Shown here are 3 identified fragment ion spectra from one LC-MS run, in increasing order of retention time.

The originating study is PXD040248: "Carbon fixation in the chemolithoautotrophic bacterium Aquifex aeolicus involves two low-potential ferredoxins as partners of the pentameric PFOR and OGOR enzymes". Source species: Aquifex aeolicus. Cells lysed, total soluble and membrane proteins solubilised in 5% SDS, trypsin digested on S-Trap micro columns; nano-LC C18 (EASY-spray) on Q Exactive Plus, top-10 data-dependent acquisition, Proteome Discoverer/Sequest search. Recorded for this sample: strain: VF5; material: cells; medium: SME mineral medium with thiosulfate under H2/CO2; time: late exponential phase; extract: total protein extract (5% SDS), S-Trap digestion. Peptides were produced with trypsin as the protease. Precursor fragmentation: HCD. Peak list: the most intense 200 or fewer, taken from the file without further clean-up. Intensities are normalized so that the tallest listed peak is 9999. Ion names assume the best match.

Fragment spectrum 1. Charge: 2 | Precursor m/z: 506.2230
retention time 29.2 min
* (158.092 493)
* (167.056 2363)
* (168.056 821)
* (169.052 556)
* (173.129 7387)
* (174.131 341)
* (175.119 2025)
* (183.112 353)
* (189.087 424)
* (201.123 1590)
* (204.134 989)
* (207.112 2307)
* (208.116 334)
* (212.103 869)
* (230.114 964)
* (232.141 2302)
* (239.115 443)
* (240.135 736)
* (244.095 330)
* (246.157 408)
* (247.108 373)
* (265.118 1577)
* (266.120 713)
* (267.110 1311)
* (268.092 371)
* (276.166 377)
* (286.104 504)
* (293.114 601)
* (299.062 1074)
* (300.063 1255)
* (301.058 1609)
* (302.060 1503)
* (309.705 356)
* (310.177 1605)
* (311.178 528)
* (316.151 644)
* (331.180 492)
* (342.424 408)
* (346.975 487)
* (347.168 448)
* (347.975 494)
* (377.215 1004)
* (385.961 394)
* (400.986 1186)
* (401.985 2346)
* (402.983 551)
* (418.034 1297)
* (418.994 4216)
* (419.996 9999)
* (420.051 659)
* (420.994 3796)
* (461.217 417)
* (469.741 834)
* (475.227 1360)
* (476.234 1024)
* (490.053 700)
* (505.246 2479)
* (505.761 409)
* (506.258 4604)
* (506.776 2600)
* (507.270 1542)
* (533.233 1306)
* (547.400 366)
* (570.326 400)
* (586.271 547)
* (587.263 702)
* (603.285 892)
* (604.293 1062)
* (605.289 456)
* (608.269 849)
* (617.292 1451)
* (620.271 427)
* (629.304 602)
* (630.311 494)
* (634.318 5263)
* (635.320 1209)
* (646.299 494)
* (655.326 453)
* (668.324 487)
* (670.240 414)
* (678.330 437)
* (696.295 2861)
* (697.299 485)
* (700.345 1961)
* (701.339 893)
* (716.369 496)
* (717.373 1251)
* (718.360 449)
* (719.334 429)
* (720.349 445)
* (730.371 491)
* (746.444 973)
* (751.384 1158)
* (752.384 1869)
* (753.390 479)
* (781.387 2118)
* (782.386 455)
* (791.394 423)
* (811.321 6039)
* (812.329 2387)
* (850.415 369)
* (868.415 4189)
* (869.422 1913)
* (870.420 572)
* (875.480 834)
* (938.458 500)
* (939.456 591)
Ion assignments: 158.092: y1-NH3, 173.129: a2, 174.131: a2 M+1, 175.119: y1, 183.112: b2-H2O, 201.123: b2, 232.141: y2, 316.151: b3, 347.168: y3, 533.233: y5, 696.295: y6, 697.299: y6 M+1, 811.321: y7, 812.329: y7 M+1
Possible peptides: {"TVDYGEDGR": "firm, 99%"}

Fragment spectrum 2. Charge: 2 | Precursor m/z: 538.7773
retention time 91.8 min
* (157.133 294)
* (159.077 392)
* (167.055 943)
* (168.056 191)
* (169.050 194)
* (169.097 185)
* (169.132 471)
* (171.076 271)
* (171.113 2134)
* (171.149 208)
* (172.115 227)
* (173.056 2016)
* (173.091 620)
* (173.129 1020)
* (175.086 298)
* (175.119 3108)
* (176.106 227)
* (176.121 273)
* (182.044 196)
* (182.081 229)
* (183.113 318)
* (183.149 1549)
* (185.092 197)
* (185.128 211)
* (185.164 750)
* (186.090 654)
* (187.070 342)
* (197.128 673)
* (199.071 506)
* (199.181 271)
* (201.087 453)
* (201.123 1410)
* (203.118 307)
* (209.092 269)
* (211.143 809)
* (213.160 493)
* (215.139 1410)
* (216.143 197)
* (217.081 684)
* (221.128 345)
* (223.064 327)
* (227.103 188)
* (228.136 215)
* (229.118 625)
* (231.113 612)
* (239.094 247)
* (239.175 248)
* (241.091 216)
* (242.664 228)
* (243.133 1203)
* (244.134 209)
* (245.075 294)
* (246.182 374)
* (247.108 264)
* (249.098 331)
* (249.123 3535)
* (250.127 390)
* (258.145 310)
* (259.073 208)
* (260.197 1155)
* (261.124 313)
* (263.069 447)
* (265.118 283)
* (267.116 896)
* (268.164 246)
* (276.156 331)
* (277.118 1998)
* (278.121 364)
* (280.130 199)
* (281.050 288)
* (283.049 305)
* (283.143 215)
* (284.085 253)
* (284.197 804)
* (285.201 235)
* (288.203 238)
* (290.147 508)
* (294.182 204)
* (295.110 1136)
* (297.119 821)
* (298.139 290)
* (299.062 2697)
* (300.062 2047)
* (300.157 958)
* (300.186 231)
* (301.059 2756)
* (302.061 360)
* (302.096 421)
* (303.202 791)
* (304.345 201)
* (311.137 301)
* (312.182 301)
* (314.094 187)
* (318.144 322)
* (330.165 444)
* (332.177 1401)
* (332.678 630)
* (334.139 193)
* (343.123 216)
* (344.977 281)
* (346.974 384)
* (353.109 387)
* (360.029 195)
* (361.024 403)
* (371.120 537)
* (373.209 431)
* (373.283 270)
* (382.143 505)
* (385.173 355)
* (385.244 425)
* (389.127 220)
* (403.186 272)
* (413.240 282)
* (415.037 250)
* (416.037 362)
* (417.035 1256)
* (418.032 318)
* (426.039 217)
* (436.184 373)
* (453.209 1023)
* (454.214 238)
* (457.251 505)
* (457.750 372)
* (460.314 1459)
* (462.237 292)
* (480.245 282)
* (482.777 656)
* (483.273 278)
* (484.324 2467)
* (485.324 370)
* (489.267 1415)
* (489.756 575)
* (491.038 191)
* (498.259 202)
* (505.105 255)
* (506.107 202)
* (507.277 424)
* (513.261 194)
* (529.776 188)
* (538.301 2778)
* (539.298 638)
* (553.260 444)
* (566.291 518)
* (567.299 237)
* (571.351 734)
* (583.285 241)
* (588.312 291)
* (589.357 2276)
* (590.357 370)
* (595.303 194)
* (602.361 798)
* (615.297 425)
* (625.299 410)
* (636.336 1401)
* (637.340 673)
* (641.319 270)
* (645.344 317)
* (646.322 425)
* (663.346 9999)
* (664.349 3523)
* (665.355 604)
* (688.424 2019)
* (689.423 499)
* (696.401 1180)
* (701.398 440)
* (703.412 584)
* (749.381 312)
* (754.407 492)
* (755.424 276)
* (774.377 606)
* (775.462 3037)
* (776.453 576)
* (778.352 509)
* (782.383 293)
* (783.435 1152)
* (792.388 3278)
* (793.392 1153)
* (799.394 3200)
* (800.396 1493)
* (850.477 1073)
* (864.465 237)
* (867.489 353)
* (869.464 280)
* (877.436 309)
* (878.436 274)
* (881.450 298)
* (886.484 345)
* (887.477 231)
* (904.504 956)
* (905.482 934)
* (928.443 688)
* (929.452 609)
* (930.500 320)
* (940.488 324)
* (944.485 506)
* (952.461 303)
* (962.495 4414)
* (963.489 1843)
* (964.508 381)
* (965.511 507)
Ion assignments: 173.056: b2, 260.197: y2, 284.085: b3-H2O, 302.096: b3, 371.120: b4-H2O, 373.283: y3, 389.127: b4, 460.314: y4, 529.776: p-H2O 2+, 571.351: y5-H2O, 589.357: y5, 590.357: y5 M+1, 688.424: y6, 689.423: y6 M+1, 775.462: y7, 886.484: y8-H2O, 887.477: y8-NH3, 904.504: y8
Possible peptides: {"GDESVESLLK": "good, 90%"}
Likely co-fragmented peptide: IGIEPIYDR [z=2] - 171.113: b2, 175.119: y1, 284.197: b3, 290.147: y2, 413.240: b4, 453.209: y3, 566.291: y4, 663.346: y5, 792.388: y6, 962.495: y8

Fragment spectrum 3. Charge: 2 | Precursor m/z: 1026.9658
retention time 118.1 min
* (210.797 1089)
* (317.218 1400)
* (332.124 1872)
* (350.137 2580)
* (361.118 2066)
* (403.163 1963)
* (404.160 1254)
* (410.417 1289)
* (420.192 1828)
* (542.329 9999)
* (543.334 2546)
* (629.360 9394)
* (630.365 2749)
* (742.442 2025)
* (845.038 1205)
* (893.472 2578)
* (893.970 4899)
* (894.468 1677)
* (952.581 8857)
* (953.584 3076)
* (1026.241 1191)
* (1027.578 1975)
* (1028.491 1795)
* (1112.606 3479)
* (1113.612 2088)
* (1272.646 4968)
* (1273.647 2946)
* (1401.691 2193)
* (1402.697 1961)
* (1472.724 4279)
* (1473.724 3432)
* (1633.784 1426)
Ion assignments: 317.218: y3, 332.124: b3-H2O, 350.137: b3, 361.118: int C[Carbamidomethyl]AE, 403.163: b4-H2O, 542.329: y5, 543.334: y5 M+1, 629.360: y6, 630.365: y6 M+1, 742.442: y7, 952.581: y9, 953.584: y9 M+1, 1112.606: y10, 1113.612: y10 M+1, 1272.646: y11, 1273.647: y11 M+1, 1401.691: y12, 1402.697: y12 M+1, 1472.724: y13, 1473.724: y13 M+1
Possible peptides: {"EGYAC[Carbamidomethyl]AEC[Carbamidomethyl]C[Carbamidomethyl]PLLSPQGLK": "firm, 99%"}